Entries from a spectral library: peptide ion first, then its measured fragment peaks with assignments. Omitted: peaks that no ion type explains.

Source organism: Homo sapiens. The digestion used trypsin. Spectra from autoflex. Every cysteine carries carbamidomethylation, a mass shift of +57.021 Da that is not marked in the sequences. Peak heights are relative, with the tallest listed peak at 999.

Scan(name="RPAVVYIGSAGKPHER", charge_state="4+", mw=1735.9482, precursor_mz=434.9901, ms2=[(396.269,174,"a4"),(397.713,136,"y7^2+"),(424.263,299,"b4"),(441.218,128,"y3"),(469.740,245,"y9^2+"),(495.336,145,"a5"),(521.239,44,"y4-NH3"),(523.331,538,"b5"),(526.281,55,"y10^2+"),(526.783,61,"y10^2+ M+1"),(538.271,999,"y4"),(658.402,410,"a6"),(666.367,71,"y5"),(686.398,486,"b6"),(723.384,148,"y6"),(777.401,49,"y7-NH3"),(794.428,208,"y7"),(938.478,319,"y9")])
Reliability: 99%